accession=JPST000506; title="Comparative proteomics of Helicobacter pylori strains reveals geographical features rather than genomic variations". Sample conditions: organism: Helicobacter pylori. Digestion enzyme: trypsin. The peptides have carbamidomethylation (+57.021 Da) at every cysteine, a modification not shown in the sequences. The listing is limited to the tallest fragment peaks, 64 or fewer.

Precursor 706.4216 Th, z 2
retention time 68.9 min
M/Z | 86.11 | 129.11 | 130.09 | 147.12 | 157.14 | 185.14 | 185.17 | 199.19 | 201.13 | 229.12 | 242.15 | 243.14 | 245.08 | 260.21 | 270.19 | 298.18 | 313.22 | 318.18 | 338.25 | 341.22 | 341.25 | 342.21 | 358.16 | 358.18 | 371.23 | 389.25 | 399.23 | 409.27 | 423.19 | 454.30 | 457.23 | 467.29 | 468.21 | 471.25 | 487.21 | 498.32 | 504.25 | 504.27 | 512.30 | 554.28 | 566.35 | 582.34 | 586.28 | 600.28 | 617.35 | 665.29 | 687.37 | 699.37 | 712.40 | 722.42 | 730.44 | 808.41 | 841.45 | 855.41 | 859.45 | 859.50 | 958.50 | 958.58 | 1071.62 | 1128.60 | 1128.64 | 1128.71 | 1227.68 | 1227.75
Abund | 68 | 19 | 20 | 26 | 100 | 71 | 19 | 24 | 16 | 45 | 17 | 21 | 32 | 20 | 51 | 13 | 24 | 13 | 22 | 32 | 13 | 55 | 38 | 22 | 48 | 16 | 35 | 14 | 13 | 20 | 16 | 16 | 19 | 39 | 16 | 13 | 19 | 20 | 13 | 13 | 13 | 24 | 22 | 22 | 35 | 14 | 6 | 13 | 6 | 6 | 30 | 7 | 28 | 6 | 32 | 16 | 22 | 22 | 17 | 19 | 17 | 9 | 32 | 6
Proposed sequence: AIVGLVEILDELK
Est. probability: 99%
Alternative assignments: none
PTMs: none
Elemental formula: C65H114N14O20
Share of listed intensity explained: 45%
Cleavages seen: 10 of 12
Protein's organism: Helicobacter pylori
Precursor neutral mass: 1410.829 Da
Order taken from the database: A1-I2, L12-K13
Peak annotations: 260.21: y2 +LK; 389.25: y3 +E; 504.27: y4 +D; 617.35: y5 +L; 730.44: y6 +I; 859.50: y7 +E; 958.58: y8 +V; 1071.62: y9 +L; 1128.64: y10 +G; 1227.75: y11 +V; 185.14: b2 +AI; 341.22: b4 +VG; 454.30: b5 +L; 129.11: y1-H2O; 130.09: y1-NH3; 371.23: y3-H2O; 712.40: y6-H2O; 841.45: y7-H2O; 471.25: y8-NH3(2+); 157.14: a2; 313.22: a4; 270.19: int(IVG); 399.23: int(GLVE)